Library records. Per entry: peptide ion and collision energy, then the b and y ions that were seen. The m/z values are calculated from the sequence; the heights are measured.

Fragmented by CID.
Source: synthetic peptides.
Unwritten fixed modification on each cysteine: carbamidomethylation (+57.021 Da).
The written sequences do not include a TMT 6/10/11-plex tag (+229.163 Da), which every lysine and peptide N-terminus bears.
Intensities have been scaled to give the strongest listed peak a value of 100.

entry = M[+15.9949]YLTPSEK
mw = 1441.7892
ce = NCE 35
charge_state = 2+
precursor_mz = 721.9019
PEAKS
376.276 / 5 (y1+);
377.206 / 3 (b1+);
540.269 / 2 (b2+);
653.353 / 4 (b3+);
689.403 / 100 (y4+);
754.401 / 6 (b4+);
790.451 / 8 (y5+);
903.535 / 4 (y6+);
1066.598 / 5 (y7+);
1067.528 / 4 (b7+)

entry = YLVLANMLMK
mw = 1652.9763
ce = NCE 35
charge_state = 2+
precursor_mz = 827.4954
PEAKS
376.276 / 32 (y1+);
393.234 / 44 (b1+);
506.318 / 76 (b2+);
507.316 / 49 (y2+);
605.386 / 100 (b3+);
620.400 / 33 (y3+);
631.382 / 1 (y9++);
718.470 / 71 (b4+);
751.441 / 29 (y4+);
789.507 / 51 (b5+);
865.484 / 56 (y5+);
903.550 / 29 (b6+);
936.521 / 82 (y6+);
1034.591 / 28 (b7+);
1049.605 / 99 (y7+);
1147.675 / 35 (b8+);
1148.673 / 75 (y8+);
1261.757 / 42 (y9+);
1278.715 / 20 (b9+)

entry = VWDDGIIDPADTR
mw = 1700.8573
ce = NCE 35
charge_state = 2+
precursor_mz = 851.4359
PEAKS
276.167 / 23 (y2+);
329.239 / 3 (b1+);
515.318 / 2 (b2+);
559.283 / 93 (y5+);
630.345 / 16 (b3+);
674.310 / 2 (y6+);
745.372 / 23 (b4+);
787.394 / 2 (y7+);
802.393 / 2 (b5+);
915.477 / 5 (b6+);
957.500 / 17 (y9+);
1028.561 / 5 (b7+);
1072.527 / 10 (y10+);
1143.588 / 100 (b8+);
1187.554 / 1 (y11+);
1373.633 / 4 (y12+);
1426.705 / 22 (b11+);
1527.753 / 1 (b12+)

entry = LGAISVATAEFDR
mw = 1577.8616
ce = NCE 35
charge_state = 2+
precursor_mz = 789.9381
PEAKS
290.146 / 1 (y2+);
343.254 / 61 (b1+);
369.674 / 3 (y6++);
400.276 / 39 (b2+);
405.193 / 3 (y7++);
437.214 / 34 (y3+);
471.313 / 95 (b3+);
498.243 / 14 (y9++);
566.257 / 11 (y4+);
584.397 / 89 (b4+);
590.304 / 4 (y11++);
618.815 / 4 (y12++);
637.294 / 8 (y5+);
671.429 / 74 (b5+);
738.342 / 42 (y6+);
770.497 / 68 (b6+);
809.379 / 65 (y7+);
841.534 / 58 (b7+);
908.447 / 47 (y8+);
942.582 / 27 (b8+);
995.479 / 100 (y9+);
1013.619 / 20 (b9+);
1108.563 / 39 (y10+);
1142.662 / 54 (b10+);
1179.600 / 20 (y11+);
1236.622 / 89 (y12+);
1289.730 / 7 (b11+);
1404.757 / 89 (b12+)

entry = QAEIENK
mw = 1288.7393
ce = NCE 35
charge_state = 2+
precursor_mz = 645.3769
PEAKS
358.229 / 70 (b1+);
366.726 / 4 (y4++);
376.276 / 51 (y1+);
429.266 / 30 (b2+);
431.248 / 1 (y5++);
490.319 / 76 (y2+);
558.308 / 78 (b3+);
619.361 / 53 (y3+);
671.393 / 39 (b4+);
732.445 / 74 (y4+);
800.435 / 58 (b5+);
861.488 / 39 (y5+);
914.478 / 27 (b6+);
932.525 / 100 (y6+)

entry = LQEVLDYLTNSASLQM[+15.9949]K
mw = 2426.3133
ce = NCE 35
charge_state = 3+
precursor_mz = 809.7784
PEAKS
326.189 / 6 (y3++);
343.254 / 2 (b1+);
376.276 / 38 (y1+);
382.731 / 3 (y4++);
426.247 / 6 (y5++);
461.765 / 4 (y6++);
471.313 / 2 (b2+);
505.281 / 9 (y7++);
523.311 / 61 (y2+);
562.303 / 6 (y8++);
600.355 / 4 (b3+);
612.826 / 13 (y9++);
651.370 / 100 (y3+);
669.368 / 5 (y10++);
699.424 / 15 (b4+);
750.900 / 4 (y11++);
764.454 / 32 (y4+);
812.508 / 4 (b5+);
851.486 / 71 (y5+);
922.523 / 28 (y6+);
927.535 / 23 (b6+);
1009.555 / 10 (y7+);
1043.040 / 2 (y16++);
1090.598 / 22 (b7+);
1123.598 / 6 (y8+);
1203.682 / 31 (b8+);
1224.646 / 6 (y9+);
1304.730 / 10 (b9+);
1418.773 / 6 (b10+);
1505.805 / 4 (b11+);
1576.842 / 3 (b12+);
1663.874 / 1 (b13+);
1776.958 / 2 (b14+)

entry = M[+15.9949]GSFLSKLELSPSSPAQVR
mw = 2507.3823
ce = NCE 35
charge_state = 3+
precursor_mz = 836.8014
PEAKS
521.259 / 33 (b3+);
669.896 / 33 (b8++);
734.418 / 100 (b9++);
790.960 / 100 (b10++);
841.453 / 67 (y8+);
928.485 / 67 (y9+);
1041.569 / 67 (y10+);
1066.599 / 67 (y18++);
1167.643 / 33 (b18++)

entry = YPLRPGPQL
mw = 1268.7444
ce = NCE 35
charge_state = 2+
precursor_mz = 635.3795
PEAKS
357.213 / 6 (y3+);
380.239 / 8 (b4++);
393.234 / 43 (b1+);
414.235 / 1 (y4+);
457.276 / 4 (b6++);
505.803 / 3 (b7++);
511.287 / 27 (y5+);
569.832 / 26 (b8++);
603.370 / 34 (b3+);
667.389 / 3 (y6+);
759.471 / 12 (b4+);
780.473 / 3 (y7+);
877.525 / 100 (y8+);
913.546 / 1 (b6+)

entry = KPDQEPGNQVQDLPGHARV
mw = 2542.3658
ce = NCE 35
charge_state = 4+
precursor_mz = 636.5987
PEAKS
241.645 / 2 (y4++);
270.156 / 2 (y5++);
274.187 / 2 (y2+);
294.218 / 5 (b1++);
318.682 / 20 (y6++);
342.744 / 4 (b2++);
345.224 / 7 (y3+);
364.537 / 1 (y10+++);
375.224 / 13 (y7++);
400.258 / 29 (b3++);
432.738 / 4 (y8++);
464.287 / 7 (b4++);
482.283 / 6 (y4+);
496.767 / 11 (y9++);
528.808 / 60 (b5++);
539.305 / 12 (y5+);
546.301 / 8 (y10++);
577.335 / 2 (b6++);
582.296 / 6 (y16+++);
587.428 / 6 (b1+);
605.845 / 11 (b7++);
610.331 / 9 (y11++);
620.638 / 17 (y17+++);
662.867 / 24 (b8++);
667.352 / 1 (y12++);
695.863 / 2 (y13++);
726.896 / 100 (b9++);
733.723 / 8 (b16+++);
744.389 / 7 (y14++);
749.442 / 10 (y7+);
757.403 / 3 (b17+++);
776.430 / 38 (b10++);
799.508 / 6 (b3+);
808.911 / 1 (y15++);
809.436 / 1 (b18+++);
840.459 / 6 (b11++);
864.469 / 24 (y8+);
872.940 / 11 (y16++);
897.973 / 44 (b12++);
954.515 / 30 (b13++);
978.980 / 1 (y18++);
992.527 / 23 (y9+);
1056.609 / 1 (b5+);
1091.596 / 1 (y10+)

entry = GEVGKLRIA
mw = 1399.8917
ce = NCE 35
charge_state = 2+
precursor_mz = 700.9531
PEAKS
287.192 / 8 (b1+);
359.240 / 5 (y3+);
415.295 / 3 (y5++);
416.234 / 46 (b2+);
443.805 / 2 (y6++);
465.295 / 9 (b5++);
472.324 / 9 (y4+);
493.340 / 36 (y7++);
515.303 / 14 (b3+);
521.837 / 9 (b6++);
557.861 / 3 (y8++);
572.324 / 5 (b4+);
599.887 / 100 (b7++);
656.429 / 34 (b8++);
829.582 / 6 (y5+);
886.604 / 33 (y6+);
929.582 / 11 (b5+);
985.672 / 44 (y7+);
1042.666 / 7 (b6+);
1114.715 / 8 (y8+)

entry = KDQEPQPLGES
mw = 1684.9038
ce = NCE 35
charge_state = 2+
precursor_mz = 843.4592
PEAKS
502.251 / 49 (y5+);
528.808 / 5 (b5++);
587.428 / 6 (b1+);
592.837 / 84 (b6++);
641.364 / 20 (b7++);
697.906 / 85 (b8++);
702.455 / 58 (b2+);
726.417 / 44 (b9++);
727.362 / 27 (y7+);
790.938 / 100 (b10++);
830.514 / 7 (b3+);
959.556 / 67 (b4+);
984.463 / 8 (y9+);
1056.609 / 2 (b5+);
1184.668 / 76 (b6+)

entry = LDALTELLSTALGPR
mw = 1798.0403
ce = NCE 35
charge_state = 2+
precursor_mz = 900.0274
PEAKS
329.193 / 4 (y3+);
343.254 / 13 (b1+);
442.277 / 4 (y4+);
458.281 / 84 (b2+);
513.314 / 6 (y5+);
528.806 / 5 (y10++);
529.318 / 31 (b3+);
614.362 / 16 (y6+);
642.402 / 31 (b4+);
701.394 / 28 (y7+);
743.450 / 13 (b5+);
814.478 / 25 (y8+);
872.493 / 44 (b6+);
927.562 / 40 (y9+);
985.577 / 36 (b7+);
1056.605 / 29 (y10+);
1098.661 / 28 (b8+);
1157.652 / 69 (y11+);
1185.693 / 9 (b9+);
1270.737 / 32 (y12+);
1286.740 / 1 (b10+);
1341.774 / 100 (y13+);
1357.778 / 4 (b11+);
1456.801 / 45 (y14+);
1470.862 / 11 (b12+);
1527.883 / 5 (b13+);
1624.936 / 2 (b14+)

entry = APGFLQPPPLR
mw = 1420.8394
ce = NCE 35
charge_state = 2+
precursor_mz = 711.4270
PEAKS
301.207 / 37 (b1+);
385.256 / 3 (y3+);
455.282 / 2 (b3+);
482.309 / 4 (y4+);
561.327 / 11 (y10++);
579.361 / 48 (y5+);
602.350 / 12 (b4+);
715.434 / 5 (b5+);
820.504 / 7 (y7+);
843.493 / 50 (b6+);
940.545 / 2 (b7+);
967.572 / 2 (y8+);
1024.594 / 3 (y9+);
1121.647 / 100 (y10+);
1247.735 / 5 (b10+)